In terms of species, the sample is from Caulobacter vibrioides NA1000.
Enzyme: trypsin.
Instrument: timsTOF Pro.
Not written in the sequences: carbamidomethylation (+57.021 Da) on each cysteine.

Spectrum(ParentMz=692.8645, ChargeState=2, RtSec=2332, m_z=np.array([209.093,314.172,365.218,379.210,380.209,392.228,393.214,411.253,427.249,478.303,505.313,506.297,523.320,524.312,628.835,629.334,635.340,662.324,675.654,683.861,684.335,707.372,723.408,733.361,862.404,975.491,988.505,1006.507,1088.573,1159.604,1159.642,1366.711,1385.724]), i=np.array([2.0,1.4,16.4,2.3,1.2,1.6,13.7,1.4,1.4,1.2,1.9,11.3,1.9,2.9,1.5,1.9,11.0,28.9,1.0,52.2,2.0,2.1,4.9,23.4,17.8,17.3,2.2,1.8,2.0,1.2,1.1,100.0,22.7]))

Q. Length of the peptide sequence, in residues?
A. Peptide length = 13 residues.

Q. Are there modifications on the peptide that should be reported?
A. No, none to report.

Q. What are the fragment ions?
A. [(379.210, "y3+ +FGR"), (662.324, "y6+ +PAD"), (733.361, "y7+ +A"), (862.404, "y8+ +E"), (975.491, "y9+ +L"), (1088.573, "y10+ +I"), (1159.604, "y11+ +A"), (628.835, "y12++ +P"), (523.320, "b5+"), (723.408, "b7+ +EA"), (1006.507, "b10+ +PAD"), (209.093, "b2-NH3+"), (392.228, "b4-H2O+"), (393.214, "b4-NH3+"), (505.313, "b5-H2O+"), (506.297, "b5-NH3+"), (635.340, "b6-NH3+"), (988.505, "b10-H2O+"), (683.861, "precursor-H2O++"), (314.172, "LEA internal"), (629.334, "y12++ iso1")]

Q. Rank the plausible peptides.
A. QPAILEAPADFGR (near certain)

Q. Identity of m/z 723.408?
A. The peak at m/z 723.408 comes from b7+, that is, the first 7 residues (QPAILEA), charge 1+.

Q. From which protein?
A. N5-carboxyaminoimidazole ribonucleotide synthase (purK, A0A0H3CBG8), residues 179 to 191.

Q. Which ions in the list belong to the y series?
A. y3, y6, y7, y8, y9, y10, y11 and y12.

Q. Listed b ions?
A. b5, b7 and b10.